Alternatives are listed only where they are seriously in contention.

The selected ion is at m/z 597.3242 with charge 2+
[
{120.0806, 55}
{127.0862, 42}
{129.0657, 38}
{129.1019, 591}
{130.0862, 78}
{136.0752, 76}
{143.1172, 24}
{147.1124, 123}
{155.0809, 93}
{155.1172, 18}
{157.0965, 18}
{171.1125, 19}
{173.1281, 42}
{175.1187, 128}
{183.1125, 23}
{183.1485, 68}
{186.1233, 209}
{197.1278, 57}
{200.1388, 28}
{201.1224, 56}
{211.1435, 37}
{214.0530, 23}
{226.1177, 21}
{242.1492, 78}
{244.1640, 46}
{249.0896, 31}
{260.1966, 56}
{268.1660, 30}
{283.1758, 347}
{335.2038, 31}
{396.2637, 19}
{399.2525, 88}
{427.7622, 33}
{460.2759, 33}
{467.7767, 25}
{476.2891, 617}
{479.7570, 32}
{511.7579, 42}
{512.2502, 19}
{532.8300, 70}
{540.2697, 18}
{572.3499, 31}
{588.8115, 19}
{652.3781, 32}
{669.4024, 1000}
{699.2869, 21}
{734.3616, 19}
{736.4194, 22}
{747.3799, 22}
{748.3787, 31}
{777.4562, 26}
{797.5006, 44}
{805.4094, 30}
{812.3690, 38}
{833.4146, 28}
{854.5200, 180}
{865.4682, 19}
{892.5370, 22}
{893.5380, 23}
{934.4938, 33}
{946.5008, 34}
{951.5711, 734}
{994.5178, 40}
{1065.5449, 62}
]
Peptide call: KAEEYLAELK
Estimated confidence: fairly confident
Modified residues: none
Molecular formula: C54H88N12O18
Monoisotopic mass: 1192.6340 Da
Error: -0.1 ppm
Matched intensity: 20%
Cleavages seen: 8 of 9
Residues whose order the peaks leave open: Y5-L6
Interpreted peaks: y1-18 (129.1019), y1-17 (130.0862), Y immonium (136.0752), y1 (147.1124), b2-17 (183.1125), b2 (200.1388), y2 (260.1966), y4 (460.2759), precursor-17^2 (588.8115), y6 (736.4194), b7 (805.4094), y7 (865.4682), y8 (994.5178), y9 (1065.5449)

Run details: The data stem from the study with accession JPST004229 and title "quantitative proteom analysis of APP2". The sample was taken from Arabidopsis thaliana. The protease used was trypsin. How were the spectra acquired? On Orbitrap Exploris 480, using HCD.